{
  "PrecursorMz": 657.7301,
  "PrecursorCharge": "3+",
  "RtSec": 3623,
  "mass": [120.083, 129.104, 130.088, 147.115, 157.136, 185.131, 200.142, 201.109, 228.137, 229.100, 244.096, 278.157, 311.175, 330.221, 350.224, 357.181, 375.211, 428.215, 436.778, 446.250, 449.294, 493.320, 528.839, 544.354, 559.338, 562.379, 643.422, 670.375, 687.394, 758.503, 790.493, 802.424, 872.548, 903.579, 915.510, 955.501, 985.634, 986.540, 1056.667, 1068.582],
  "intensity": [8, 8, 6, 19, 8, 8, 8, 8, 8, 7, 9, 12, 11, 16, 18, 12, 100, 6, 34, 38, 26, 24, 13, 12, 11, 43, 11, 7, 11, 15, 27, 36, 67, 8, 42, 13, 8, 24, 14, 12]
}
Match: LVHVLPVNLALDQLAPMK (99%)
Chemical formula: C91H155N23O23S
Theoretical neutral mass: 1970.1387 Da
Precursor error: +15.1 ppm
Share of listed intensity explained: 85%
Bond coverage: 15 of 17
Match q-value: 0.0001
Organism: Brochothrix thermosphacta
Neutral mass: 1970.168 Da
Annotated peaks: 375.211 y3, 872.548 b8, 562.379 b5, 915.510 y8, 446.250 y4, 802.424 y7, 436.778 b8^2, 449.294 b4, 986.540 y9, 493.320 b9^2, 147.115 y1, 350.224 b3, 330.221 b6^2, 758.503 b7, 1056.667 b10, 528.839 b10^2, 357.181 int LDQ, 278.157 y2, 311.175 int PVN, 559.338 y5, 687.394 y6, 244.096 int DQ, 228.137 int NL, 985.634 b9, 185.131 int LA, 129.104 y1-H2O, 157.136 int LA-CO, 200.142 int NL-CO, 670.375 y6-NH3, 130.088 y1-NH3
Probably mixed in: KINNIEENLIFVGQVLK (3+), giving 544.354 y5, 643.422 y6, 790.493 y7, 903.579 y8, 955.501 b8, 1068.582 b9

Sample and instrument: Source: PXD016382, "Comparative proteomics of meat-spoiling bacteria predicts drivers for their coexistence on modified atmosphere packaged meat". Recorded for this sample: material: bacterial cells; medium: meat simulation medium; time: exponential growth phase. The proteins were cleaved with trypsin. Note that the data were acquired on Q Exactive HF-X with HCD fragmentation.